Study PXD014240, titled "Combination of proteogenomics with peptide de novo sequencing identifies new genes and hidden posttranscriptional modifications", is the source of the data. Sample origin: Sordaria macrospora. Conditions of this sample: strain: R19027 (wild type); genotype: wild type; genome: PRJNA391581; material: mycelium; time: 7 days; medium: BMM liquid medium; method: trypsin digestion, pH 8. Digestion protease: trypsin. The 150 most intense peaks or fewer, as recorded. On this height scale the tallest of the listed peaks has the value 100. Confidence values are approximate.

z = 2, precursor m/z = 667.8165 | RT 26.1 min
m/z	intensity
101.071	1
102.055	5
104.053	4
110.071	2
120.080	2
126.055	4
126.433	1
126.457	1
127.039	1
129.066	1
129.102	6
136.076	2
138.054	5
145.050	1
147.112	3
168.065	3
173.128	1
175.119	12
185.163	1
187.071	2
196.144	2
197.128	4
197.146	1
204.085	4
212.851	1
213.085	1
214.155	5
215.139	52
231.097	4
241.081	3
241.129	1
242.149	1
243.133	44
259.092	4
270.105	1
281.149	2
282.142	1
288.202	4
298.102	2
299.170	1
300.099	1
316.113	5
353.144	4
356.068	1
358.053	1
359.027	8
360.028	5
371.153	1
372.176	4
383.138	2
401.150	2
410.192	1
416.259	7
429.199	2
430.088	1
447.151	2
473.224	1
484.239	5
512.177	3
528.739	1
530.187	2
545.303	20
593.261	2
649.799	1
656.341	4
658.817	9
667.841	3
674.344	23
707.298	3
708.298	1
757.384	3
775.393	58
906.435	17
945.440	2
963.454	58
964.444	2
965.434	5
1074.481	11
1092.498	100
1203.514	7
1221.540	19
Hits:
1) IEEGMTEEQIR | 99%
Modified residues: none; Mass error: +0.0 ppm; Backbone bonds with an ion: 10 of 10; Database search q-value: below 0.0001; Order not shown by the fragments: none
Peak identities:
101.071,imm(Q)
102.055,imm(E)
104.053,imm(M)
175.119,y1
187.071,internal EG
213.085,internal TE-H2O
214.155,internal QI-CO
215.139,a2
231.097,internal TE
241.081,internal EE-H2O
242.149,internal QI
243.133,b2
259.092,internal EE
288.202,y2
298.102,internal EEG-H2O
316.113,internal EEG
372.176,b3
416.259,y3
429.199,b4
447.151,internal EEGM
473.224,y8-H2O²⁺
545.303,y4
656.341,y5-H2O
674.344,y5
757.384,y6-H2O
775.393,y6
906.435,y7
945.440,y8-H2O
963.454,y8
1074.481,y9-H2O
1092.498,y9
1221.540,y10